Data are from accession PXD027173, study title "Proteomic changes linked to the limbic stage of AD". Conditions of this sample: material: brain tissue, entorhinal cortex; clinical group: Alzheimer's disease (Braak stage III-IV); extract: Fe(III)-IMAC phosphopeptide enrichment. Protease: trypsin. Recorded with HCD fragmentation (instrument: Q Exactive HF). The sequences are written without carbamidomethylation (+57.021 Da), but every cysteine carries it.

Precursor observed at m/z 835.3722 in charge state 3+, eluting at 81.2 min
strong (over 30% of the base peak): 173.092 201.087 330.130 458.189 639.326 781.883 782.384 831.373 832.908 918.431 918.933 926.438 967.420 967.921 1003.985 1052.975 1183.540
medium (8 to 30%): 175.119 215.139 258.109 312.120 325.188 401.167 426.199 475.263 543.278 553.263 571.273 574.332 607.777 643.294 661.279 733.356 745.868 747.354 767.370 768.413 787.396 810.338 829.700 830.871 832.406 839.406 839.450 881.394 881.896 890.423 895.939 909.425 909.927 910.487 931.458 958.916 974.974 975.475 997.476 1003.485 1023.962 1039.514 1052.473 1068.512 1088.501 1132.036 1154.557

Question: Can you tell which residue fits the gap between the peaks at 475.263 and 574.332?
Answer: Difference 99.069, in line with valine (V) (residue mass 99.068).

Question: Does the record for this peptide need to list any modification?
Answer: Yes, record phosphorylation on S11.

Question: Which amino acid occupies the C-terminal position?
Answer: Arginine [R].

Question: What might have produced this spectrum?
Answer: AEEAGIGDTPS(+79.97)LEDEAAGHVTQAR
Assignment confidence: firm, 99%
Close rivals: none close

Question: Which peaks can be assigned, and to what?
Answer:
m/z 173.092: a2
m/z 175.119: y1
m/z 201.087: b2
m/z 258.109: int. EAG
m/z 312.120: b3-18
m/z 330.130: b3
m/z 401.167: b4
m/z 458.189: b5
m/z 475.263: y4
m/z 543.278: a6
m/z 553.263: b6-18
m/z 571.273: b6
m/z 574.332: y5
m/z 733.356: y14-98^2
m/z 768.413: y7
m/z 781.883: y15-98^2
m/z 782.384: y15-98^2 isotope
m/z 829.700: prec-17^3
m/z 830.871: y15^2
m/z 831.373: y15^2 isotope
m/z 832.406: y16-98^2
m/z 832.908: y16-98^2 isotope
m/z 839.450: y8
m/z 881.394: y16^2
m/z 881.896: y16^2 isotope
m/z 910.487: y9
m/z 918.431: y18-98^2
m/z 918.933: y18-98^2 isotope
m/z 958.916: y18-17^2
m/z 967.420: y18^2
m/z 967.921: y18^2 isotope
m/z 974.974: y19-98^2
m/z 975.475: y19-98^2 isotope
m/z 1003.485: y20-98^2
m/z 1023.962: y19^2
m/z 1052.473: y20^2
m/z 1052.975: y20^2 isotope
m/z 1154.557: y11

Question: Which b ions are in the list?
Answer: b2, b3, b4, b5 and b6.

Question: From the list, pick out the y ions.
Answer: y1, y4, y5, y7, y8, y9, y11, y15, y16, y18, y19 and y20.

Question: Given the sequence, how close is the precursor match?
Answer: Calculated m/z: 835.3694; error: +3.3 ppm.